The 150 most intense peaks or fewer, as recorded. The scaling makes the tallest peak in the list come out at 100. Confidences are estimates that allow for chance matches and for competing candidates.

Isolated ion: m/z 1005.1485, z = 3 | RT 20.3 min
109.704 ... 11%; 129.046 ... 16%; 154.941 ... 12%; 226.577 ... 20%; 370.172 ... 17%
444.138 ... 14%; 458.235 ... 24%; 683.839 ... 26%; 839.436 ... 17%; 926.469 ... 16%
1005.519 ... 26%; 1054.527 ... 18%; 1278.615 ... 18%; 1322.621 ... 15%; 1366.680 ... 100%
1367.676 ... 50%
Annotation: y(4)+ 458.235, y(9)+ 839.436, y(10)+ 926.469, y(12)+ 1054.527, y(16)+ 1366.680, y(16)++ 683.839, b(5)+ 370.172, b(32)++ 1278.615, y(16)+ isotope 1367.676
Putative peptide: GPSGAPGPDGNKGEAGAVGAPGSAGASGPGGLPGER
Chance of being right: 0.60

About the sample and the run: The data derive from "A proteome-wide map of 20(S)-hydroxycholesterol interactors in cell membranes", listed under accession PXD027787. Sample species: Mus musculus. Conditions of this sample: strain: NIH3T3; material: cell lysate; extract: biotinylated 20(S)-hydroxycholesterol probe pulldown. Digest: trypsin. Which fragmentation method? HCD.